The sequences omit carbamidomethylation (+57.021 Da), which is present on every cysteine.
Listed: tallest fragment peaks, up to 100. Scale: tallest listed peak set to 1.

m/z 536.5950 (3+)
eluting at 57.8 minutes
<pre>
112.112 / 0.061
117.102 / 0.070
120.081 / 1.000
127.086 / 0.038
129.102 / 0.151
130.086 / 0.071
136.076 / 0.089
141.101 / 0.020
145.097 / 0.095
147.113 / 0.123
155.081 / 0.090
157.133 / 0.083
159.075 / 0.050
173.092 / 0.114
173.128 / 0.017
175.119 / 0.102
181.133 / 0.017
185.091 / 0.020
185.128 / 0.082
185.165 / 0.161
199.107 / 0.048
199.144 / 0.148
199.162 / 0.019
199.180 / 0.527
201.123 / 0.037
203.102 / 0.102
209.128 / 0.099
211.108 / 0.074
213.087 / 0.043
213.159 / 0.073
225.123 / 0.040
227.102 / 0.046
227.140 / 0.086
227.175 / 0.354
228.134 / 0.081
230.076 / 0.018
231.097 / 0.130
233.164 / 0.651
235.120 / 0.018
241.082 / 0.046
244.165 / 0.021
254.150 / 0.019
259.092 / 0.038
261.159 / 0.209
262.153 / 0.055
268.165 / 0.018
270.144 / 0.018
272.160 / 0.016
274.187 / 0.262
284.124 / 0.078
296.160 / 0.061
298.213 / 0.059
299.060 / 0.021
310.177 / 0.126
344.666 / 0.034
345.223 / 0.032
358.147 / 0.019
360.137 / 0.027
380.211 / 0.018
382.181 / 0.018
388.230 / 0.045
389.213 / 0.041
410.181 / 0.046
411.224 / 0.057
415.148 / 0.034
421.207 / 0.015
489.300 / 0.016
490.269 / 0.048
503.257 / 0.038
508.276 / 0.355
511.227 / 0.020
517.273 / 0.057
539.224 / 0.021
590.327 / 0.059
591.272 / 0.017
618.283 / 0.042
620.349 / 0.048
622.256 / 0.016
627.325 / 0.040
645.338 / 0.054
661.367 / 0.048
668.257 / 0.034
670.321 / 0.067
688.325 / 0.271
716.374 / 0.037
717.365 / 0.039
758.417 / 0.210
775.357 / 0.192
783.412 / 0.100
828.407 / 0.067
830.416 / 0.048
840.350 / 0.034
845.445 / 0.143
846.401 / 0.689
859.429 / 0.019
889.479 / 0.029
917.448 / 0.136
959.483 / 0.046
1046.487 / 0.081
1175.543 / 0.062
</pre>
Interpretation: FLATEESNAHPTYK 99%
Molecular formula: C72H106N18O24
Calculated mass: 1606.7627 Da
Precursor error: +0.3 ppm
Backbone bonds with an ion: 11 of 13
Observed mass: 1606.763 Da
Peaks accounted for: y1 = 147.113, y2 = 310.177, y3 = 411.224, y4 = 508.276, y5 = 645.338, y6 = 716.374, y7 = 830.416, y8 = 917.448, y9 = 1046.487, y10 = 1175.543, b2 = 261.159, y1-H2O = 129.102, y1-NH3 = 130.086, y4-H2O = 490.269, y5-H2O = 627.325, a2 = 233.164, internal SNAH = 410.181, imm(F) = 120.081, imm(Y) = 136.076
Further peaks fit a co-eluting peptide: LLASPSDDVR [z=2] - y1 = 175.119, b2 = 227.175, y2 = 274.187, b3 = 298.213, y3 = 389.213, y5 = 591.272, y6 = 688.325, y7 = 775.357, y8 = 846.401, y9 = 959.483

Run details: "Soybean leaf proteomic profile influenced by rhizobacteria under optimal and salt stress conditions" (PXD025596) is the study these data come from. Sample organism: Glycine max. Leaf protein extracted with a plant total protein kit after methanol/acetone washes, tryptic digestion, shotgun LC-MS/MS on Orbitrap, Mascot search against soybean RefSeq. Sample details: material: leaf; setting: growth chamber, vermiculite; time: 28 days after planting. Digested with trypsin. Instrument: Q Exactive HF.